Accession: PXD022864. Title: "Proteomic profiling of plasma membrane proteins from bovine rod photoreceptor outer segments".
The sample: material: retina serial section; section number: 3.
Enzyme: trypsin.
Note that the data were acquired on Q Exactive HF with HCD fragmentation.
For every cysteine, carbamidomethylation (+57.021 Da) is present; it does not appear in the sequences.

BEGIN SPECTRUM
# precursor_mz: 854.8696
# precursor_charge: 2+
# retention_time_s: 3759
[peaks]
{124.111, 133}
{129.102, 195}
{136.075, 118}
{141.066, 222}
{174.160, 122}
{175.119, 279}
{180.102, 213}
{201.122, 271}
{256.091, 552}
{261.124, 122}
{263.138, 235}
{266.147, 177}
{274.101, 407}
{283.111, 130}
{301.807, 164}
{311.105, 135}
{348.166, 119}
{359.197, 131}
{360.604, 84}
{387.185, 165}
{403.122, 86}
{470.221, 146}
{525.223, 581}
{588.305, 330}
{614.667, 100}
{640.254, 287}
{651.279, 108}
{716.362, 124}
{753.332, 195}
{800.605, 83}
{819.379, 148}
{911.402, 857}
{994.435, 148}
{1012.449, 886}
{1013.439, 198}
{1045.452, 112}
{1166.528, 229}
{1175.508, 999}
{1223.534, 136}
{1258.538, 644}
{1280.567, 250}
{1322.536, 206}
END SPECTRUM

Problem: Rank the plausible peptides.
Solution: GTDIM[Oxidation]YTGTLDCW[Trp->Kynurenin]R
ID confidence: 90%

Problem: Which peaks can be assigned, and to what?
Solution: 175.119: y1, 525.223: y3, 640.254: y4, 753.332: y5, 911.402: y7, 1012.449: y8, 1175.508: y9, 1322.536: y10, 274.101: b3, 387.185: b4, 348.166: y2-NH3, 994.435: y8-H2O, 141.066: b2-H2O, 256.091: b3-H2O, 470.221: b5-CH4SO, 261.124: internal IM[Oxidation], 283.111: internal M[Oxidation]Y-CO, 311.105: internal M[Oxidation]Y, 136.075: immonium Y

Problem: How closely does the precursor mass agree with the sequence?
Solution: Calculated m/z: 854.8689; error: +0.8 ppm.

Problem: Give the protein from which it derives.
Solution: ADP/ATP translocase 2 (SLC25A5, Q8SQH5, Bos taurus), residues 246 to 259; the same sequence is also encoded elsewhere (other genes: 1).